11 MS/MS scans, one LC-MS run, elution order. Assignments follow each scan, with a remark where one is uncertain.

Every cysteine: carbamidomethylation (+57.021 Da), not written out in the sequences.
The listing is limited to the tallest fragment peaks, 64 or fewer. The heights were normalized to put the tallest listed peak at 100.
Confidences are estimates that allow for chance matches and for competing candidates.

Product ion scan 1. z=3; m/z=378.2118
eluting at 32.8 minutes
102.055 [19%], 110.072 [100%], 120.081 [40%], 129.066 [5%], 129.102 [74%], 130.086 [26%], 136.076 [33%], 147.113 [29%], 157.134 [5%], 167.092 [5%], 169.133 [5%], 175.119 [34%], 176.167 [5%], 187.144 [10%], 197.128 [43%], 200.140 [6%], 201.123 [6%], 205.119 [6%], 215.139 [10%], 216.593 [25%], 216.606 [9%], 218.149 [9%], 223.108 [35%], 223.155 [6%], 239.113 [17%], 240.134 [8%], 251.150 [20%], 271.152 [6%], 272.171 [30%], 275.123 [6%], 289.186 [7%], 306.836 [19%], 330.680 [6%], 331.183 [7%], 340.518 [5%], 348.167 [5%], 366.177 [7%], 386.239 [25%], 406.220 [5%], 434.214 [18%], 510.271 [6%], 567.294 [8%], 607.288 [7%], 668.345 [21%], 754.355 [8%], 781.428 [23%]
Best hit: ITHLTSAHPR
Reliability: fairly high
Modifications: none
Error: -1.2 ppm
Share of listed intensity explained: 39%
Bond coverage: 8 of 9
Observed mass: 1131.614 Da
Interpreted peaks:
| m/z | ion |
|---|---|
| 110.072 | Imm-H |
| 175.119 | y1 |
| 187.144 | a2 |
| 197.128 | b2-H2O |
| 205.119 | y3++ |
| 215.139 | b2 |
| 272.171 | y2 |
| 306.836 | y8+++ |
| 340.518 | y9+++ |
| 510.271 | y9++ |
| 567.294 | y5 |
| 668.345 | y6 |
| 781.428 | y7 |

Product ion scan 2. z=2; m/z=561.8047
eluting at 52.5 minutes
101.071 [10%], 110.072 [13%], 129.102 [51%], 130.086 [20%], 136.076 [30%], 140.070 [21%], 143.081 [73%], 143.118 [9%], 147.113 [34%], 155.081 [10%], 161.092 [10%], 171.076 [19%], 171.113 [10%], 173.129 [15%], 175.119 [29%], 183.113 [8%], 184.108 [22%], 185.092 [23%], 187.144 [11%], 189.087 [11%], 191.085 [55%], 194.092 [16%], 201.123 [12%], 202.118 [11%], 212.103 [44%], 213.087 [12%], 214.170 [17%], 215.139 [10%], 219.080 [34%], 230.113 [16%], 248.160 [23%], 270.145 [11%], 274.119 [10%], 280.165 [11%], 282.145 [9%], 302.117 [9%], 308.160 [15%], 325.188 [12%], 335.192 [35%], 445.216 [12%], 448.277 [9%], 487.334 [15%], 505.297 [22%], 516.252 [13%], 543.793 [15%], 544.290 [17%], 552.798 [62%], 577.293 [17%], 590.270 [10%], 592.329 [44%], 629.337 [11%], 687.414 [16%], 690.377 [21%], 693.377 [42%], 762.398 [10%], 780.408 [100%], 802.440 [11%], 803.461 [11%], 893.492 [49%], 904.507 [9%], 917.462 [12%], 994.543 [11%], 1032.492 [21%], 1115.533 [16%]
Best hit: QTISTSGLSTK
Reliability: high
Modifications: none
Error: +1.8 ppm
Share of listed intensity explained: 54%
Bond coverage: 10 of 10
Observed mass: 1121.595 Da
Interpreted peaks:
| m/z | ion |
|---|---|
| 101.071 | a1 |
| 129.102 | y1-H2O |
| 130.086 | y1-NH3 |
| 143.118 | int(GL-CO) |
| 147.113 | y1 |
| 161.092 | int(ST-CO) |
| 171.076 | int(ST-H2O) |
| 171.113 | int(GL) |
| 173.129 | int(IS-CO) |
| 183.113 | int(IS-H2O) |
| 187.144 | int(TI-CO) |
| 189.087 | int(ST) |
| 201.123 | int(IS) |
| 202.118 | a2 |
| 212.103 | b2-H2O |
| 213.087 | b2-NH3 |
| 215.139 | int(TI) |
| 230.113 | b2 |
| 248.160 | y2 |
| 325.188 | b3-H2O |
| 335.192 | y3 |
| 448.277 | y4 |
| 505.297 | y5 |
| 552.798 | p-H2O++ |
| 592.329 | y6 |
| 693.377 | y7 |
| 762.398 | y8-H2O |
| 780.408 | y8 |
| 893.492 | y9 |
| 994.543 | y10 |

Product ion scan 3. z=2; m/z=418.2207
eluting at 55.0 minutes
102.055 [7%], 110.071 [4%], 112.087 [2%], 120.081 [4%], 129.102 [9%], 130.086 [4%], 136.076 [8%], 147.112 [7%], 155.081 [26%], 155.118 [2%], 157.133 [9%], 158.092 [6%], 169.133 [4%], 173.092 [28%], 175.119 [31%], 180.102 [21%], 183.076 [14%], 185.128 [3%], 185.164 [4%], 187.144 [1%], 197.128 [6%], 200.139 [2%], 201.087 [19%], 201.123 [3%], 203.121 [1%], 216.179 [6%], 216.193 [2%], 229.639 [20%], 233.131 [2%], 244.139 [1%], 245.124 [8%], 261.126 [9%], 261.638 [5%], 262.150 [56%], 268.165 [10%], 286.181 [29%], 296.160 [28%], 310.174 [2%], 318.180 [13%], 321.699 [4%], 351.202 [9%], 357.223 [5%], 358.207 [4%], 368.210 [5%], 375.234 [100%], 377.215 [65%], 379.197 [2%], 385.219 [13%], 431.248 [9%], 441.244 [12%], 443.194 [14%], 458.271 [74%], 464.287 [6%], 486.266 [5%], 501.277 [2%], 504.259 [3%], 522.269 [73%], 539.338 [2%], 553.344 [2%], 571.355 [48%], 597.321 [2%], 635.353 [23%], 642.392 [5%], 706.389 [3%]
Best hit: EALM(ox)LSR
Reliability: low
Other candidates: EALM(ox)ISR [low]
Observed mass: 834.427 Da
Interpreted peaks (first sequence):
| m/z | ion |
|---|---|
| 102.055 | a1 |
| 112.087 | Imm-R-NH3 |
| 157.133 | int(AL-CO) |
| 158.092 | y1-NH3 |
| 173.092 | a2 |
| 175.119 | y1 |
| 183.076 | b2-H2O |
| 185.128 | int(AL) |
| 201.087 | b2 |
| 201.123 | int(LS) |
| 229.639 | y4-CH4SO++ |
| 233.131 | int(LM(ox)-CO) |
| 244.139 | y2-H2O |
| 245.124 | y2-NH3 |
| 261.126 | int(LM(ox)) |
| 261.638 | y4++ |
| 262.150 | y2 |
| 286.181 | y5-CH4SO++ |
| 296.160 | b3-H2O |
| 318.180 | y5++ |
| 357.223 | y3-H2O |
| 358.207 | y3-NH3 |
| 375.234 | y3 |
| 443.194 | b4-H2O |
| 458.271 | y4-CH4SO |
| 504.259 | y4-H2O |
| 522.269 | y4 |
| 571.355 | y5-CH4SO |
| 597.321 | b6-CH4SO |
| 635.353 | y5 |
| 642.392 | y6-CH4SO |
| 706.389 | y6 |

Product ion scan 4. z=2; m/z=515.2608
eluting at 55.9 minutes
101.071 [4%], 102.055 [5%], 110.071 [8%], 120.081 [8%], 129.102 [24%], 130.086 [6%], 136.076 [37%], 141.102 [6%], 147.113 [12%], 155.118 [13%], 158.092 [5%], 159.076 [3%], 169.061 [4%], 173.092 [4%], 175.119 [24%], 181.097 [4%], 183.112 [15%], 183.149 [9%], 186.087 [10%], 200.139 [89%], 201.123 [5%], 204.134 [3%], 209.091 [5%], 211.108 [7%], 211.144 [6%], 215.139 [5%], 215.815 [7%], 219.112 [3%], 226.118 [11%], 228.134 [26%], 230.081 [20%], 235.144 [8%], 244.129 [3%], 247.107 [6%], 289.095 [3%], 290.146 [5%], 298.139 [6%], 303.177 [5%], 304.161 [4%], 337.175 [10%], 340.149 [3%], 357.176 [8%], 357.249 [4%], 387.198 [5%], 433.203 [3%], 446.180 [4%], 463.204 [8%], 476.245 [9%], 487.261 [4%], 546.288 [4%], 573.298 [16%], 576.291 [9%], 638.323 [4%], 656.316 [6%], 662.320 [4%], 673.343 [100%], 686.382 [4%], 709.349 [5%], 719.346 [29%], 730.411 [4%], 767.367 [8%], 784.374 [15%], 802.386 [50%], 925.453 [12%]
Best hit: NIEPLCQR
Reliability: fairly high
Modifications: only the fixed ones
Error: -0.3 ppm
Share of listed intensity explained: 52%
Bond coverage: 6 of 7
Observed mass: 1028.507 Da
Interpreted peaks:
| m/z | ion |
|---|---|
| 101.071 | Imm-Q |
| 102.055 | Imm-E |
| 158.092 | y1-NH3 |
| 175.119 | y1 |
| 183.149 | int(PL-CO) |
| 200.139 | a2 |
| 211.108 | b2-NH3 |
| 211.144 | int(PL) |
| 228.134 | b2 |
| 289.095 | int(CQ) |
| 303.177 | y2 |
| 337.175 | y5++ |
| 340.149 | b3-NH3 |
| 357.176 | b3 |
| 446.180 | y3-NH3 |
| 463.204 | y3 |
| 576.291 | y4 |
| 656.316 | y5-NH3 |
| 673.343 | y5 |
| 784.374 | y6-H2O |
| 802.386 | y6 |

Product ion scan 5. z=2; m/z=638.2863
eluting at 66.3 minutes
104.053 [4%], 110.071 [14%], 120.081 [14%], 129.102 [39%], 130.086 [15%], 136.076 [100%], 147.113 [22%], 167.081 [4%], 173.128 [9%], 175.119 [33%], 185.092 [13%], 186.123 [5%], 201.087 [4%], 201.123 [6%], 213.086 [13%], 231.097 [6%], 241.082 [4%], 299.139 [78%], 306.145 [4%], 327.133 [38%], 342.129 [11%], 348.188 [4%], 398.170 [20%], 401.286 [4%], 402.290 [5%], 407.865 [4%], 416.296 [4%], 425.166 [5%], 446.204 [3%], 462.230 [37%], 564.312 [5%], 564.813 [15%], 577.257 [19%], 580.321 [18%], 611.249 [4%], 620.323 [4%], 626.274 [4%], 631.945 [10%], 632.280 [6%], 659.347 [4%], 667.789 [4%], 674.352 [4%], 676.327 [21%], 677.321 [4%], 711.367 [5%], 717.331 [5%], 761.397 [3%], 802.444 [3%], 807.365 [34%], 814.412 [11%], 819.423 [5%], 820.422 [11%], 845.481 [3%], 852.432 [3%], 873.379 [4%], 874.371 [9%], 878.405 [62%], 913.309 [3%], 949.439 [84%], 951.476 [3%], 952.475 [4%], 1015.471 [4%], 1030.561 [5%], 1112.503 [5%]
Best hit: YYAAMVDGTER
Reliability: high
Modifications: none
Error: -1.6 ppm
Share of listed intensity explained: 61%
Bond coverage: 8 of 10
Observed mass: 1274.558 Da
Interpreted peaks:
| m/z | ion |
|---|---|
| 104.053 | Imm-M |
| 136.076 | Imm-Y |
| 175.119 | y1 |
| 213.086 | int(TE-H2O) |
| 231.097 | int(TE) |
| 299.139 | a2 |
| 306.145 | int(YAA) |
| 327.133 | b2 |
| 398.170 | b3 |
| 462.230 | y4 |
| 577.257 | y5 |
| 676.327 | y6 |
| 807.365 | y7 |
| 878.405 | y8 |
| 949.439 | y9 |
| 1112.503 | y10 |

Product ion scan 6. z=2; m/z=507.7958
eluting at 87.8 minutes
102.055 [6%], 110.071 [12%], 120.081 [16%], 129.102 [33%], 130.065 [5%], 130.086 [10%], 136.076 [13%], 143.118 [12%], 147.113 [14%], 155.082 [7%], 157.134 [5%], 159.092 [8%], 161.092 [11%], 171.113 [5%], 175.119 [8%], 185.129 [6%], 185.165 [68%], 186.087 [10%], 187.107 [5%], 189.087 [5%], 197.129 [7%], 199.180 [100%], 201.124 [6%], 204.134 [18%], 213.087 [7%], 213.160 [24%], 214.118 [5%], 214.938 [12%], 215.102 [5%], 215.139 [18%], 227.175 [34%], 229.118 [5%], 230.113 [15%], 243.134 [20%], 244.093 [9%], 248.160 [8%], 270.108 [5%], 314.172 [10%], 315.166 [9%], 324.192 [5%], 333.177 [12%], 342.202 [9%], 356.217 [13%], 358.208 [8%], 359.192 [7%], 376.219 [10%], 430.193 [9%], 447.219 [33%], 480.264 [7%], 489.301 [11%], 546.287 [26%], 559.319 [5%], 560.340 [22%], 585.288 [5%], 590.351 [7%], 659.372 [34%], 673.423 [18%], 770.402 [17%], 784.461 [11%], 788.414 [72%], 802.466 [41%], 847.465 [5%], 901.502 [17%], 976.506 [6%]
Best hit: LLELVNEGK
Reliability: high
Modifications: none
Error: +1.3 ppm
Share of listed intensity explained: 63%
Bond coverage: 8 of 8
Observed mass: 1013.577 Da
Interpreted peaks:
| m/z | ion |
|---|---|
| 102.055 | Imm-E |
| 129.102 | y1-H2O |
| 130.086 | y1-NH3 |
| 147.113 | y1 |
| 185.165 | int(LV-CO) |
| 187.107 | y2-NH3 |
| 199.180 | a2 |
| 204.134 | y2 |
| 213.160 | int(LV) |
| 214.118 | int(VN) |
| 215.139 | int(LE-CO) |
| 227.175 | b2 |
| 243.134 | int(LE) |
| 244.093 | int(NE) |
| 315.166 | y3-H2O |
| 324.192 | int(ELV-H2O) |
| 333.177 | y3 |
| 342.202 | int(ELV) |
| 356.217 | b3 |
| 430.193 | y4-NH3 |
| 447.219 | y4 |
| 546.287 | y5 |
| 659.372 | y6 |
| 770.402 | y7-H2O |
| 788.414 | y7 |
| 901.502 | y8 |

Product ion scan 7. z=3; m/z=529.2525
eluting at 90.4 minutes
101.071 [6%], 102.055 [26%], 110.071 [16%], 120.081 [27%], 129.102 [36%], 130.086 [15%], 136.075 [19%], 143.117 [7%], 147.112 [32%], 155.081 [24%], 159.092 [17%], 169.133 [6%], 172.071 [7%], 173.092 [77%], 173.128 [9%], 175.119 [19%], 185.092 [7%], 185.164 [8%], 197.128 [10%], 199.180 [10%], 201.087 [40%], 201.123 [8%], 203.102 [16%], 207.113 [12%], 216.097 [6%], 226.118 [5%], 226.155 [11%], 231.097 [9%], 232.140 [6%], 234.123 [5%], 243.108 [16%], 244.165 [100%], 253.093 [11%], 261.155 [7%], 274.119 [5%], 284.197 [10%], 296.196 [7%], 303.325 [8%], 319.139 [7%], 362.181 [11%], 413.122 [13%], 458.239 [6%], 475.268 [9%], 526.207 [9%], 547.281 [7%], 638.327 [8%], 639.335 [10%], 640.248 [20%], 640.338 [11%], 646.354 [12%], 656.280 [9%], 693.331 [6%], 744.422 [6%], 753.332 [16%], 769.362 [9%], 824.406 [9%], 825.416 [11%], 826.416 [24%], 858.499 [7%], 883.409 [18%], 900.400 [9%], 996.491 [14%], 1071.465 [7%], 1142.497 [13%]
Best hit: AEAGNFLNLCHDPK
Reliability: high
Modifications: only the fixed ones
Error: +0.1 ppm
Share of listed intensity explained: 51%
Bond coverage: 7 of 13
Observed mass: 1584.736 Da
Interpreted peaks:
| m/z | ion |
|---|---|
| 102.055 | Imm-E |
| 110.071 | Imm-H |
| 120.081 | Imm-F |
| 129.102 | y1-H2O |
| 130.086 | y1-NH3 |
| 147.112 | y1 |
| 173.092 | a2 |
| 201.087 | b2 |
| 226.155 | y2-H2O |
| 243.108 | int(AGN) |
| 244.165 | y2 |
| 319.139 | int(GNF) |
| 413.122 | int(CHD) |
| 526.207 | int(LCHD) |
| 656.280 | y5 |
| 693.331 | y12++ |
| 769.362 | y6 |
| 883.409 | y7 |
| 996.491 | y8 |

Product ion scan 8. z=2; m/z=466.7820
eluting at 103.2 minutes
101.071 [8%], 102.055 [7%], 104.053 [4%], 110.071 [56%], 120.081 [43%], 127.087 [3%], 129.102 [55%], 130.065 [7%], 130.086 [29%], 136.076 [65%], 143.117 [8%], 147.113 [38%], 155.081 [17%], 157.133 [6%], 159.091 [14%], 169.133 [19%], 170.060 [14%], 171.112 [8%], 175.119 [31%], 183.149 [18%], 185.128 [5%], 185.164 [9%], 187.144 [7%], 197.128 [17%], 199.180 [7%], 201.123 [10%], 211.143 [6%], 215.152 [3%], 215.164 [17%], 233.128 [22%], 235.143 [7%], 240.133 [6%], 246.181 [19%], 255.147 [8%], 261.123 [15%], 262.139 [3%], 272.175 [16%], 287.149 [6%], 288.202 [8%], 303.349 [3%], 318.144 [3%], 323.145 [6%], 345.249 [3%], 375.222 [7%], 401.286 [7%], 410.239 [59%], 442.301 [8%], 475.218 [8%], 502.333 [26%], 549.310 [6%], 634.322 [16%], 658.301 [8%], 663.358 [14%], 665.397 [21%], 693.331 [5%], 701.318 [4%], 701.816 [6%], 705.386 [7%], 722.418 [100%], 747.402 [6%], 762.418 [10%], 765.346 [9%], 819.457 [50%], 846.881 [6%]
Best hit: LPGYTILR
Reliability: high
Modifications: none
Error: +0.4 ppm
Share of listed intensity explained: 34%
Bond coverage: 7 of 7
Observed mass: 931.549 Da
Interpreted peaks:
| m/z | ion |
|---|---|
| 136.076 | Imm-Y |
| 175.119 | y1 |
| 183.149 | a2 |
| 211.143 | b2 |
| 288.202 | y2 |
| 318.144 | int(PGY) |
| 401.286 | y3 |
| 410.239 | y7++ |
| 502.333 | y4 |
| 665.397 | y5 |
| 705.386 | y6-NH3 |
| 722.418 | y6 |

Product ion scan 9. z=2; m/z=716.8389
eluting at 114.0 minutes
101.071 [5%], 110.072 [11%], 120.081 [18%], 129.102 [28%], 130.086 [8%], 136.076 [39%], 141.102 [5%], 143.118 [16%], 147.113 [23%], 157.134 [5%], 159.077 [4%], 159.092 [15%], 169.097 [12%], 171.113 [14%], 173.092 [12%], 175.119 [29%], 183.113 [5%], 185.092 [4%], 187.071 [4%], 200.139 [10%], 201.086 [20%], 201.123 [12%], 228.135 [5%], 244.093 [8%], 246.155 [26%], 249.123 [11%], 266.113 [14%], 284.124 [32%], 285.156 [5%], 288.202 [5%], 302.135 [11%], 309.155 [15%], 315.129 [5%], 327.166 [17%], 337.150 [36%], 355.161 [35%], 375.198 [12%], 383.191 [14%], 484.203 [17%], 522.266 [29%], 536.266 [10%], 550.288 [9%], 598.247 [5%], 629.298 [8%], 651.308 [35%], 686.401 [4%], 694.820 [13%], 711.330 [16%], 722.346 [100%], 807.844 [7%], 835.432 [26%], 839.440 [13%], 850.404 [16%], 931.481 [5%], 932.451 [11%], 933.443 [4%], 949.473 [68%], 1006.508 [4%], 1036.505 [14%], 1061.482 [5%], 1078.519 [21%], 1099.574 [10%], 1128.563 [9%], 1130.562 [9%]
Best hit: no confident match
Observed mass: 1431.663 Da

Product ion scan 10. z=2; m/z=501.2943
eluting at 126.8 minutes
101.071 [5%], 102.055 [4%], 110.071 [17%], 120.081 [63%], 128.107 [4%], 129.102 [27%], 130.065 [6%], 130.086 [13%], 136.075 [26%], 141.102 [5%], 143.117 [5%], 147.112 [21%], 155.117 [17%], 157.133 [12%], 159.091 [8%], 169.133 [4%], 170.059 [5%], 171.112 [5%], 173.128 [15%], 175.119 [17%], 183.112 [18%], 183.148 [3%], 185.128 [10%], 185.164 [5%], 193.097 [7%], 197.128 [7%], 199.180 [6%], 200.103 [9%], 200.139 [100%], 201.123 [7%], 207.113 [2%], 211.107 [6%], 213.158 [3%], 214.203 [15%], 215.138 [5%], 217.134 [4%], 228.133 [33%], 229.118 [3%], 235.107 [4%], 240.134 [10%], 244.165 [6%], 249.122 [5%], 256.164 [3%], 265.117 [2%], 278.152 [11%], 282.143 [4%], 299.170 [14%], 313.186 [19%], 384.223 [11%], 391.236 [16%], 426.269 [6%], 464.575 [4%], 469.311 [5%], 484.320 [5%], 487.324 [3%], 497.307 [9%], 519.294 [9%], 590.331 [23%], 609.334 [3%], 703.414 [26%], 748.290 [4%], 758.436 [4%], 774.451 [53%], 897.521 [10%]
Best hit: NLALAQLMK
Reliability: high
Modifications: none
Error: +0.1 ppm
Share of listed intensity explained: 54%
Bond coverage: 7 of 8
Observed mass: 1000.574 Da
Interpreted peaks:
| m/z | ion |
|---|---|
| 101.071 | Imm-Q |
| 129.102 | y1-H2O |
| 130.086 | y1-NH3 |
| 147.112 | y1 |
| 157.133 | int(LA-CO) |
| 185.128 | int(LA) |
| 200.103 | int(AQ) |
| 200.139 | a2 |
| 211.107 | b2-NH3 |
| 228.133 | b2 |
| 256.164 | int(ALA) |
| 278.152 | y2 |
| 282.143 | b3-NH3 |
| 299.170 | b3 |
| 313.186 | int(LAQ) |
| 384.223 | int(ALAQ) |
| 391.236 | y3 |
| 426.269 | int(LAQL) |
| 519.294 | y4 |
| 590.331 | y5 |
| 703.414 | y6 |
| 774.451 | y7 |

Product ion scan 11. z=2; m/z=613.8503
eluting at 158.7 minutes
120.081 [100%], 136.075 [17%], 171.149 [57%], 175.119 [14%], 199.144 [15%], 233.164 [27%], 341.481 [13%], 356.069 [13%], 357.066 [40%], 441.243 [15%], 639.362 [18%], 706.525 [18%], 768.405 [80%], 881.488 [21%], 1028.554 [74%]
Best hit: VVFLEFFGLR
Reliability: fairly high
Modifications: none
Error: +0.1 ppm
Share of listed intensity explained: 75%
Bond coverage: 5 of 9
Observed mass: 1225.686 Da
Interpreted peaks:
| m/z | ion |
|---|---|
| 120.081 | Imm-F |
| 171.149 | a2 |
| 175.119 | y1 |
| 199.144 | b2 |
| 441.243 | y7++ |
| 639.362 | y5 |
| 768.405 | y6 |
| 881.488 | y7 |
| 1028.554 | y8 |

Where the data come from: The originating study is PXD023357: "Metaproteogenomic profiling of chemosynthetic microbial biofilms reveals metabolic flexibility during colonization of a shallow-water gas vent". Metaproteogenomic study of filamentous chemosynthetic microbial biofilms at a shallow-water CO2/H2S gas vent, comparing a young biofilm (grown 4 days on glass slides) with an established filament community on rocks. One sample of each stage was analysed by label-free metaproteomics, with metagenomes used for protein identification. Experimental condition: organism: microbial mat metagenome (Epsilon- and Gammaproteobacteria); material: filamentous microbial biofilm; setting: shallow-water marine gas vent, about 3 m depth; extract: total protein, Laemmli buffer and urea, in-gel trypsin digest; method: label-free nanoLC-MS/MS, C18, Q Exactive HF, data-dependent acquisition. Digestion was done with trypsin.